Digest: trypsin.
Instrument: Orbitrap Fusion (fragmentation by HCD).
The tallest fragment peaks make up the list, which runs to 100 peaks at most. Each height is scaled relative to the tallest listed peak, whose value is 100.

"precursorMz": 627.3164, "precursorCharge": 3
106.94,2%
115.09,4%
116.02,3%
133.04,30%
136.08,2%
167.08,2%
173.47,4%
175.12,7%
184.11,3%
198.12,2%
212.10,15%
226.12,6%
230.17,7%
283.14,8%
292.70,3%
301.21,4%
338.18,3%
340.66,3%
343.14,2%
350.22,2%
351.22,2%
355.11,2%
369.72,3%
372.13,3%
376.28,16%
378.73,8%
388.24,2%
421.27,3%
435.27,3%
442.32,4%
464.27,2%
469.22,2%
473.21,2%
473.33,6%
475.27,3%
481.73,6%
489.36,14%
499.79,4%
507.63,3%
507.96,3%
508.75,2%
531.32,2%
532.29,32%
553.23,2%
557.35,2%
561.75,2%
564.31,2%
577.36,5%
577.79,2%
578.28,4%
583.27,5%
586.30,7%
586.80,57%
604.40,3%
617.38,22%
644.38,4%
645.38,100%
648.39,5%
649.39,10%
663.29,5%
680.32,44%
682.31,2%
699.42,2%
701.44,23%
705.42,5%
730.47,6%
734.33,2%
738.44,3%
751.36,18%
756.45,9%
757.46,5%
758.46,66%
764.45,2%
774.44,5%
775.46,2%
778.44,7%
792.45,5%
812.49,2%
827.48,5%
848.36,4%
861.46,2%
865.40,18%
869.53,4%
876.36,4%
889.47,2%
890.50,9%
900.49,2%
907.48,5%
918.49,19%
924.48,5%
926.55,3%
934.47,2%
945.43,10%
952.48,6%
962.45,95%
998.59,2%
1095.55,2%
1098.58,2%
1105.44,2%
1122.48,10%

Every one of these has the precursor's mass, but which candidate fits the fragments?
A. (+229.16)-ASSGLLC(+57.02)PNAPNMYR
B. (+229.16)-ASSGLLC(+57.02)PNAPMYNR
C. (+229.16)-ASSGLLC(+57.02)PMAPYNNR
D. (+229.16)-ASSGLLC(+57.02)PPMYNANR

A, i.e. (+229.16)-ASSGLLC(+57.02)PNAPNMYR.

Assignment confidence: 0.99
Fragment annotation:
133.04  imm. C(cam)
136.08  imm. Y
175.12  y(1)
184.11  PN-CO internal
212.10  PN internal
230.17  whole tag
283.14  PNA internal
301.21  b(1)
338.18  y(2)
340.66  y(5)^2
343.14  PNM internal
372.13  C(+57.02)PN internal
388.24  b(2)
469.22  y(3)
473.21  y(8)-NH3^2
475.27  b(3)
481.73  y(8)^2
532.29  b(4)
553.23  y(9)-NH3^2
561.75  y(9)^2
583.27  y(4)
617.38  a(5)
645.38  b(5)
663.29  y(5)-NH3
680.32  y(5)
730.47  a(6)
734.33  y(6)-NH3
751.36  y(6)
758.46  b(6)
865.40  y(7)
890.50  a(7)
900.49  b(7)-H2O
918.49  b(7)
945.43  y(8)-NH3
962.45  y(8)
1122.48  y(9)